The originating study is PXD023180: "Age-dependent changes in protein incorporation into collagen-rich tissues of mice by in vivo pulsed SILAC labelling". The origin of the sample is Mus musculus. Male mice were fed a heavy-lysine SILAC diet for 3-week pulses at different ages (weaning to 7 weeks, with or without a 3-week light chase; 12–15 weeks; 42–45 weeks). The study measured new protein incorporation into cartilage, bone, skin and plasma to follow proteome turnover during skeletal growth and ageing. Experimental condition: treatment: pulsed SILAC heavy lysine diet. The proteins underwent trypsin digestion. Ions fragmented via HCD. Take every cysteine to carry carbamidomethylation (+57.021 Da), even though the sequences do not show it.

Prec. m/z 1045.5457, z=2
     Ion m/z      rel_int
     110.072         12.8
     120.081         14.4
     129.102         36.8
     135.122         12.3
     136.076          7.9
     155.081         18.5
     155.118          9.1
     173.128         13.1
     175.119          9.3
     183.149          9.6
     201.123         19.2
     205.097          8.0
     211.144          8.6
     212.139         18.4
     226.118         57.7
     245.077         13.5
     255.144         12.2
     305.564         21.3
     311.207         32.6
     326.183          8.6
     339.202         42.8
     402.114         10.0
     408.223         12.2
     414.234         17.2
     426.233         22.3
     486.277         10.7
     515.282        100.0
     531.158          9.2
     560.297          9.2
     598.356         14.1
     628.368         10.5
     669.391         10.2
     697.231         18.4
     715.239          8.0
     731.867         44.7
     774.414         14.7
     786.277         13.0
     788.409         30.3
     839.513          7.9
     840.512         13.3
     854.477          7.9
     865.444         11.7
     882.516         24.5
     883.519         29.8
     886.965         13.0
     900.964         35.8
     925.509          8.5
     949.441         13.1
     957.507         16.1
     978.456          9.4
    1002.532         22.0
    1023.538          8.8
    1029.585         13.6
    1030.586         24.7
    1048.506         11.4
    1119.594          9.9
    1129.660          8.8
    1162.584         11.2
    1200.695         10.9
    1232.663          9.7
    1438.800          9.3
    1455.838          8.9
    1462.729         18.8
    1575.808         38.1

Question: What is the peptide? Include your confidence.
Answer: KVADALANAAGHLDDLPGALSA (0.99)

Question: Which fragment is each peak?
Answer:
110.072	imm(H)
211.144	b2-NH3
226.118	internal PGA
339.202	internal LPGA
414.234	b4
426.233	internal PGALS
515.282	y6
560.297	b12 2+
598.356	b6
628.368	y7
669.391	b7
731.867	b15 2+
788.409	b16 2+
854.477	b9
865.444	b18 2+
900.964	b19 2+
925.509	b10
957.507	b20 2+
1119.594	b12
1232.663	b13
1462.729	b15
1575.808	b16

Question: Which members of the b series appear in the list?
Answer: b4, b6, b7, b9, b10, b12, b13, b15, b16, b18, b19 and b20.

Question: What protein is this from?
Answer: Alpha globin 1 (Hba-a1, Q91VB8), residues 62 to 83 (not unique: other genes encoding it, 5).

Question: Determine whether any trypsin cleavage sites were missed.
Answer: 1, located after K1.